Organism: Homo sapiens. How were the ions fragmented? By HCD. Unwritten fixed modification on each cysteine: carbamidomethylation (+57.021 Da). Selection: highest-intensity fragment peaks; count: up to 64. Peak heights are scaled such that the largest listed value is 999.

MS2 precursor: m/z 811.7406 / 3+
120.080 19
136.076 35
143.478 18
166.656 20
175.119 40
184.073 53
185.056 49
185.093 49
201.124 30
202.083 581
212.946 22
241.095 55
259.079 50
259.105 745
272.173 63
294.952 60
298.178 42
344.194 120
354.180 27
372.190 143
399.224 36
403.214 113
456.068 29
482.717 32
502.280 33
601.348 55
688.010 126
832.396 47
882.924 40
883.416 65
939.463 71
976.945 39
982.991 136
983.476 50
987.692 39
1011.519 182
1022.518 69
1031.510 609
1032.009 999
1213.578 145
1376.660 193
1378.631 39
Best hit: NSGLPSLTSSLYSDHSWVVMPR
Chance of being right: 99%
PTMs: none; Formula: C107H165N29O34S; Error: +8.4 ppm; Share of listed intensity explained: 89%; Bonds covered: 15 of 21; Organism: Homo sapiens; Residues whose order the peaks leave open: N1-S2, S9-L11, S13-D14, H15-W17
Fragment ions: imm(Y) 136.08, y1 175.12, b2-H2O 184.07, b2-NH3 185.06, PS internal 185.09, SL internal 201.12, b2 202.08, b3-H2O 241.10, b3 259.11, y2 272.17, LPS internal 298.18, a4 344.19, b4-H2O 354.18, b4 372.19, PSLT internal 399.22, y3 403.21, y4 502.28, y5 601.35, y14²⁺ 832.40, y15²⁺ 882.92, y16²⁺ 939.46, y17²⁺ 982.99, y8 1011.52, y18-H2O²⁺ 1022.52, y18²⁺ 1031.51, y18²⁺ 13C 1032.01, y10 1213.58, y11 1376.66